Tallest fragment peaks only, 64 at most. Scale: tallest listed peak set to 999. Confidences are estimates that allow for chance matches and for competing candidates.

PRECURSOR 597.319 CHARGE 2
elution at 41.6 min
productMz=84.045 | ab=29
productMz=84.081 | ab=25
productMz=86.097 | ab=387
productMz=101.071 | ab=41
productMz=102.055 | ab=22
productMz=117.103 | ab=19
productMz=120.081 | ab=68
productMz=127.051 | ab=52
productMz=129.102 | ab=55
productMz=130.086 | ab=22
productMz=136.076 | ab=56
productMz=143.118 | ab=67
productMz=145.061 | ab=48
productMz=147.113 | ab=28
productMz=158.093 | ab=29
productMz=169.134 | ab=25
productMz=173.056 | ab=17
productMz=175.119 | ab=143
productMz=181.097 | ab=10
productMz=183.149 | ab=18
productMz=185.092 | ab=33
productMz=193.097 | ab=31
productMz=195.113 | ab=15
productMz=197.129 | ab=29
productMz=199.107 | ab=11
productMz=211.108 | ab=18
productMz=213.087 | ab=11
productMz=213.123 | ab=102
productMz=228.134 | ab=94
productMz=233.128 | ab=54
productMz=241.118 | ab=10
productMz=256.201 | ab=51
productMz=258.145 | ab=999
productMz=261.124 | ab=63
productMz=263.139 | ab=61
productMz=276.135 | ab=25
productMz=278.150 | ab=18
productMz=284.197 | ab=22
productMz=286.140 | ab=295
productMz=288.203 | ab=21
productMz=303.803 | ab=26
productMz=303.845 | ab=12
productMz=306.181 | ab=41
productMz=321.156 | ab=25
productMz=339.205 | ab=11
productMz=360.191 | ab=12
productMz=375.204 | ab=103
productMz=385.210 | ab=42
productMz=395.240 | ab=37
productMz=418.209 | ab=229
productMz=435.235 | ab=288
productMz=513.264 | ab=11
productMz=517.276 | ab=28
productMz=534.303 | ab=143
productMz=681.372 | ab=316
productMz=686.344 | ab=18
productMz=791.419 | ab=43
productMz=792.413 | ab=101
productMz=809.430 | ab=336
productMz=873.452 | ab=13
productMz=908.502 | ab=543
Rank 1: [+57.0215]-DIVQFVPYR
Est. probability: 0.85
Other candidates: another sequence or form (0.15)
Modified residues: carbamidomethylation on the N-terminus | Chemical formula: C56H84N14O15 | Monoisotopic mass: 1192.6241 Da | Taxon: Mus musculus | Neutral mass: 1192.623 Da
Peak identities:
mz,ion
84.045,Imm-Q-NH3
86.097,Imm-L/I
101.071,Imm-Q
120.081,Imm-F
136.076,Imm-Y
145.061,a1
158.093,y1-NH3
169.134,internal VP-CO
173.056,b1
175.119,y1
197.129,internal VP
228.134,internal VQ
233.128,internal PY-CO
258.145,a2
261.124,internal PY
276.135,internal QF
286.140,b2
321.156,y2-NH3
360.191,internal VPY
375.204,internal VQF
385.210,b3
418.209,y3-NH3
435.235,y3
513.264,b4
517.276,y4-NH3
534.303,y4
681.372,y5
792.413,y6-NH3
809.430,y6
908.502,y7

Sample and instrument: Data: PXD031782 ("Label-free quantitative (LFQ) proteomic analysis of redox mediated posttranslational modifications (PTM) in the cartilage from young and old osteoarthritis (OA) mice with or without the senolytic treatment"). The biological source of the sample is Mus musculus. The sample: strain: C57BL/6; material: knee joint cartilage; health: osteoarthritis (anterior cruciate ligament transection). The digestion used trypsin. The instrument was Q Exactive HF.